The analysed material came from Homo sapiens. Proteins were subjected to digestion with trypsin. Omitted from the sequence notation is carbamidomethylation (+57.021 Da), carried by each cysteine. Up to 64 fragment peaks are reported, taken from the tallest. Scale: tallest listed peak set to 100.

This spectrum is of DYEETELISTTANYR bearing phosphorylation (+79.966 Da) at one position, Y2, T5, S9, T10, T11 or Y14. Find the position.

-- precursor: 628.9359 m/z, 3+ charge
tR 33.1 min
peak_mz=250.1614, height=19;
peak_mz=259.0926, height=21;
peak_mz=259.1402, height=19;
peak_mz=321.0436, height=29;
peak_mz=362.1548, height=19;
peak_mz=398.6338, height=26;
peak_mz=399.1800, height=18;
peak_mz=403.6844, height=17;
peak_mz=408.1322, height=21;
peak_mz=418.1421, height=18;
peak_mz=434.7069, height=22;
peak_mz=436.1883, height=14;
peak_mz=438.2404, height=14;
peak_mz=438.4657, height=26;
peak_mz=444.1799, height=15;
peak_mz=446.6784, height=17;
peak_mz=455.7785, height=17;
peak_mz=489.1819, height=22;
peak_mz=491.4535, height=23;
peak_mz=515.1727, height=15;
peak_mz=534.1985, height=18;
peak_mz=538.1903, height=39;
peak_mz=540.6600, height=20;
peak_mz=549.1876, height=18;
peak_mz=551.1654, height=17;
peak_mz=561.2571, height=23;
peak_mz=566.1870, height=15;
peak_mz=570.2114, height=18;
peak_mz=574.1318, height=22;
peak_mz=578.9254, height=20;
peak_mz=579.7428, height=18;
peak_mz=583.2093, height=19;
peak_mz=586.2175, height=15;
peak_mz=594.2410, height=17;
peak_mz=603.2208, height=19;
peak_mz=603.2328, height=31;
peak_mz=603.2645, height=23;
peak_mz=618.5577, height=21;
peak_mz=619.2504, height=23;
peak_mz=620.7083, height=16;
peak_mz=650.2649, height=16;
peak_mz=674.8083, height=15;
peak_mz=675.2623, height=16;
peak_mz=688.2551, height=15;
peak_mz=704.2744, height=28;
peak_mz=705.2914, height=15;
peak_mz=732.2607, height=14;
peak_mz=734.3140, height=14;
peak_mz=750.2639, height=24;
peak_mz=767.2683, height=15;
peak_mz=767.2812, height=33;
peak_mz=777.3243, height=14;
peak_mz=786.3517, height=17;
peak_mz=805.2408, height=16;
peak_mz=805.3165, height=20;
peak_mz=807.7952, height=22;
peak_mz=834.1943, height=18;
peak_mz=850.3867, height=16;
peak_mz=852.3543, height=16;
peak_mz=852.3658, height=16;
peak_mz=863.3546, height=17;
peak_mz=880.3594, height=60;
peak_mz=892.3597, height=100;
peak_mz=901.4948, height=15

The site is Y14, that is, DYEETELISTTANY[+79.9663]R. A fit to y2 at 418.1421 and y4 at 603.2328 is obtained with Y14 and not with T11. Placement on Y14 fits y2 at 418.1421, y4 at 603.2328 and y5 at 704.2744; placement on T10 does not. Looking at y4 at 603.2328, y5 at 704.2744 and y6 at 805.3165, the match is with Y14, not with S9.

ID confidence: 0.99
Fragment ions: y7 = 892.3597 | b7 = 880.3594 | y4 = 603.2328 | y5 = 704.2744 | internal EETE = 489.1819 | b3 = 408.1322 | y6 = 805.3165 | y2 = 418.1421 | y7(2+) = 446.6784 | a7 = 852.3543 | y11(2+) = 674.8083 | y3-NH3 = 515.1727 | b6 = 767.2683